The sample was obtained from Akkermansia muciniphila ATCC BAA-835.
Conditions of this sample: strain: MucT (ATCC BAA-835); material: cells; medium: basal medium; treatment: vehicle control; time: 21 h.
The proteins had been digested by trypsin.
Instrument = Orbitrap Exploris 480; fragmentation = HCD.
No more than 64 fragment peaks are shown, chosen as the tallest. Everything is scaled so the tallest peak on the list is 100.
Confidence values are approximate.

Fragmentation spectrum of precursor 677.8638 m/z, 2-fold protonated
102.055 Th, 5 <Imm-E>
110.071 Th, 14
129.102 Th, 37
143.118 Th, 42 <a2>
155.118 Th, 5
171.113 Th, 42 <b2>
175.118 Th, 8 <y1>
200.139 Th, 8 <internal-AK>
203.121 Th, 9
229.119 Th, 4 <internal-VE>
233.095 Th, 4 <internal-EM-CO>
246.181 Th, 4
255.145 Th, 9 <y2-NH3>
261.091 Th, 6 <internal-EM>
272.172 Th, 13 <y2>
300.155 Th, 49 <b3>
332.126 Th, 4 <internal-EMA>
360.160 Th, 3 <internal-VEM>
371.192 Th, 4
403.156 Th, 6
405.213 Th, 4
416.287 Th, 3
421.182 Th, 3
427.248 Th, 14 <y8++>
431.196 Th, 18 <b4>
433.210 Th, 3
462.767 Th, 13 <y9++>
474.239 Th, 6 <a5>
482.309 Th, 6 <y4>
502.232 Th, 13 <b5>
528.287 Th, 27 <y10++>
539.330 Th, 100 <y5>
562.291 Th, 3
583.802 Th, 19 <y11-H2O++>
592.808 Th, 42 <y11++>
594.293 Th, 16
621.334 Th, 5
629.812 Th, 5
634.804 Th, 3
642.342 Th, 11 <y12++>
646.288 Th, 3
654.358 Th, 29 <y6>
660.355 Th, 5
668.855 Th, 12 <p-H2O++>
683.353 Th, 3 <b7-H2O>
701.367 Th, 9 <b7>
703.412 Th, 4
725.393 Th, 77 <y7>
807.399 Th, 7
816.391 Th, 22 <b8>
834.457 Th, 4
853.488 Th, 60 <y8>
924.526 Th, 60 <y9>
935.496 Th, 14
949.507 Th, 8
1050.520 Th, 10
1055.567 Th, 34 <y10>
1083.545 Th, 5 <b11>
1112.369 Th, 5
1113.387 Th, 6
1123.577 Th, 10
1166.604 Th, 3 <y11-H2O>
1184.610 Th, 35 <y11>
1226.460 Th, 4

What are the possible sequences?
#1 AVEMAKADGPLPR - very strong, 99%

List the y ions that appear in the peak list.
y1, y2, y4, y5, y6, y7, y8, y9, y10, y11 and y12.

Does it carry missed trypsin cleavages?
The chain stayed uncut after K6, which makes 1.